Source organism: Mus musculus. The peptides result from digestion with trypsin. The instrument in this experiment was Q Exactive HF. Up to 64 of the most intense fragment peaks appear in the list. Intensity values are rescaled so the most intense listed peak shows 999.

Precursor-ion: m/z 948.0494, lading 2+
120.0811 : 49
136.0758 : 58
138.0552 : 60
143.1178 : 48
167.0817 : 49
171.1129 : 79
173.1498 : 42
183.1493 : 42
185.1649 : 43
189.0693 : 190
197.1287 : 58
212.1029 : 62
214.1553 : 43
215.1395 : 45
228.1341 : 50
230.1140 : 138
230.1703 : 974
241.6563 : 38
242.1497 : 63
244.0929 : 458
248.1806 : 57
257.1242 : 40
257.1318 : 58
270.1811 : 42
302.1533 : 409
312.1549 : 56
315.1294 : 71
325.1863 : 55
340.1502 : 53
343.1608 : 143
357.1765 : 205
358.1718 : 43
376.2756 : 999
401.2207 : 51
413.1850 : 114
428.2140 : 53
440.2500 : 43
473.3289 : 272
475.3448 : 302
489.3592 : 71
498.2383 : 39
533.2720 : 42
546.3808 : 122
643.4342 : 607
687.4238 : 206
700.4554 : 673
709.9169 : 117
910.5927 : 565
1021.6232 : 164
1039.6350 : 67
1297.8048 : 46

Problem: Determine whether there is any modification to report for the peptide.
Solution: Yes. Modification list: a TMT 6/10/11-plex tag on K16.

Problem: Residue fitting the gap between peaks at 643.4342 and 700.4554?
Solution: Peak-to-peak difference 57.0212; matches glycine (G), residue mass 57.0215.

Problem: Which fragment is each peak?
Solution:
- 376.2756: y(1)
- 489.3592: y(2)
- 546.3808: y(3)
- 643.4342: y(4)
- 700.4554: y(5)
- 910.5927: y(7)
- 1039.6350: y(8)
- 189.0693: b(2)
- 302.1533: b(3)
- 401.2207: b(4)
- 1021.6232: y(8)-H2O
- 498.2383: b(5)-H2O
- 143.1178: int(GL-CO)
- 171.1129: int(GL)
- 212.1029: int(GPG)
- 214.1553: int(QL-CO)
- 242.1497: int(QL)
- 244.0929: int(DQ)
- 270.1811: int(GLV)
- 325.1863: int(LGPG)
- 343.1608: int(VDQ)
- 357.1765: int(DQL)
- 230.1703: intact tag

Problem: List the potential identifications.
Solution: MGLVDQLVEPLGPGIK[+229.1629] (99%)

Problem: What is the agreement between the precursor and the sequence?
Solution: m/z (calc) = 948.0473; error = +2.2 ppm.